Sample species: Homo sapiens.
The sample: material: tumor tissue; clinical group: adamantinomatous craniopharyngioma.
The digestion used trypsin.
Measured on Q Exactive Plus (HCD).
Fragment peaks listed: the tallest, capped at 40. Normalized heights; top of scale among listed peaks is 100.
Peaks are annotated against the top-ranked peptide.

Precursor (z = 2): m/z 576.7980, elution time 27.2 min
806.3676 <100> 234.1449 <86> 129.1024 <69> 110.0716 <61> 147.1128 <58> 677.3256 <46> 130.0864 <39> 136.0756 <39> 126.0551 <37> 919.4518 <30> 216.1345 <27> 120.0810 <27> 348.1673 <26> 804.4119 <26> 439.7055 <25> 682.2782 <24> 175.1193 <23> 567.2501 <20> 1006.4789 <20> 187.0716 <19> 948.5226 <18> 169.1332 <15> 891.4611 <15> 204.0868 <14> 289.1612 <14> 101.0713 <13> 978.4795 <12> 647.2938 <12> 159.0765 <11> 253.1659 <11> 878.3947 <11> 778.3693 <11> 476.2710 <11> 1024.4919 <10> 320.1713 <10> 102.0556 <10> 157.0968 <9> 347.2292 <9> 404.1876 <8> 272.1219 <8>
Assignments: 147.1128 y1 +K | 234.1449 y2 +S | 347.2292 y3 +I | 476.2710 y4 +E | 677.3256 b5 | 806.3676 b6 +E | 919.4518 b7 +I | 1006.4789 b8 +S | 129.1024 y1-18 | 130.0864 y1-17 | 216.1345 y2-18 | 253.1659 b2-17 | 778.3693 a6 | 891.4611 a7 | 320.1713 int RY | 102.0556 E immonium | 136.0756 Y immonium
Rank 1: IRYEDEISK [very high]
PTMs: none | Monoisotopic mass: 1151.5823 Da | Error: -0.7 ppm | Backbone bonds with an ion: 4 of 8 | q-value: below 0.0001 | Species: Homo sapiens | Order taken from the database: I1-D5